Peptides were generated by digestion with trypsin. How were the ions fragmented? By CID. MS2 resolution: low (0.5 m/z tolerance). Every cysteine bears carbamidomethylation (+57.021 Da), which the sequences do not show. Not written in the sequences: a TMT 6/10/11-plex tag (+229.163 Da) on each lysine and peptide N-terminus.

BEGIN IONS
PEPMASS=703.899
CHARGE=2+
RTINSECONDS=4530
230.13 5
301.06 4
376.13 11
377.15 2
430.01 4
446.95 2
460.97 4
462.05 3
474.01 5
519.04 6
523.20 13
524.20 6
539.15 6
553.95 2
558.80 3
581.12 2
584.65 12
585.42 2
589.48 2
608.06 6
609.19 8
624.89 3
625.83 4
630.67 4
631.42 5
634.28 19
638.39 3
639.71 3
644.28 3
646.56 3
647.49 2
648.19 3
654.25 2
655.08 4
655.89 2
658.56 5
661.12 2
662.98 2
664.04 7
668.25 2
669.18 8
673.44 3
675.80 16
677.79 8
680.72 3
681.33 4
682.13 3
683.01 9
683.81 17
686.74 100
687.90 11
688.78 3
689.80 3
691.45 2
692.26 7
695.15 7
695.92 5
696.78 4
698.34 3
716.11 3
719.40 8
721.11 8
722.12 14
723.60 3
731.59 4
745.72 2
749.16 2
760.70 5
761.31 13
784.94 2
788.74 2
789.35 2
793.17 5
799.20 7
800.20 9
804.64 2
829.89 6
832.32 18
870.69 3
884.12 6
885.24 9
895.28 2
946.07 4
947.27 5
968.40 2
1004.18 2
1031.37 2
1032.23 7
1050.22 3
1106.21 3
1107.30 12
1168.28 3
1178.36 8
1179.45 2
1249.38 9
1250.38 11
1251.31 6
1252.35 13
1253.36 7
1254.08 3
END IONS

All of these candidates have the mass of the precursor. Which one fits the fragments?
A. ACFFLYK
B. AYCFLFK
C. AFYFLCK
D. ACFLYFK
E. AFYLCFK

ACFLYFK, labeled D. b and y ions with a match: 11 for A, 7 for B, 5 for C, 14 for D and 8 for E.

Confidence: 0.95
Assignments: y1+ 376.13; y2+ 523.20; b1+ 301.06; b3+ 608.06; b4+ 721.11; b6+ 1031.37; y3-H2O+ 668.25; y1+ isotope 377.15